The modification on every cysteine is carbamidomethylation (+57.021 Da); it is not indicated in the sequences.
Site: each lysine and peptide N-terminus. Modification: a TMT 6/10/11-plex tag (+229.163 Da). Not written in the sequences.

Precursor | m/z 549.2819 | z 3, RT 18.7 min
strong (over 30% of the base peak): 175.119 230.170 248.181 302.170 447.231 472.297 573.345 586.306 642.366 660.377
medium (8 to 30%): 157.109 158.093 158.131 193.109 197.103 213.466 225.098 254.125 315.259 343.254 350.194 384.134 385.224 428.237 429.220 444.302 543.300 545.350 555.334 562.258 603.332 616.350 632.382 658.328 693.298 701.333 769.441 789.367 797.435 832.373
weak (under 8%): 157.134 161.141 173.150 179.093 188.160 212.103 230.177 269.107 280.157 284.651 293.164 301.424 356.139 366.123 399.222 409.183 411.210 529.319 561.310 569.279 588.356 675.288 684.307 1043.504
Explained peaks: [(175.119, "y1"), (660.377, "b4"), (230.170, "intact tag"), (573.345, "b3"), (472.297, "b2"), (302.170, "y5^2"), (642.366, "b4-H2O"), (586.306, "y5-NH3"), (632.382, "a4"), (343.254, "b1"), (315.259, "a1"), (832.373, "y7-NH3"), (701.333, "y6-NH3"), (428.237, "y3-NH3"), (429.220, "GTNR internal"), (158.093, "y1-NH3"), (603.332, "y5"), (555.334, "b3-H2O"), (545.350, "a3"), (444.302, "a2"), (157.109, "y1-H2O"), (797.435, "b5"), (769.441, "a5"), (197.103, "SH-CO internal"), (384.134, "HMD internal"), (225.098, "SH internal"), (269.107, "HM internal"), (1043.504, "b7"), (293.164, "y5-H2O^2"), (399.222, "b5^2"), (356.139, "SHM internal")]
Best candidate: IETSHMDGTNRR
Est. probability: 99%
Calculated monoisotopic mass: 1644.8205 Da
Explained intensity: 72%
Cleavages seen: 7 of 11
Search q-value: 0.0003
Protein match: Nidogen-1 (Nid1, P10493)
Organism: Mus musculus
Measured neutral mass: 1644.824 Da

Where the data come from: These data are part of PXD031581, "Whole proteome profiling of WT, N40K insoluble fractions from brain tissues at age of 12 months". The specimen is from Mus musculus. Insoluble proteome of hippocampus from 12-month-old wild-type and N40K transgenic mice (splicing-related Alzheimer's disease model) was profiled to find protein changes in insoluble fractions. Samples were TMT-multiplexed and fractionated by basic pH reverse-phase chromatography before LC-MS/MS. Recorded for this sample: run type: fraction series; material: hippocampus; time: 12 months of age; extract: RIPA-insoluble fraction (8 M urea, 2% SDS); tmt mix: wild type and N40K transgenic; fraction: 34. Cleaved with trypsin. The mass spectrometer used was Q Exactive HF, with HCD as the fragmentation method.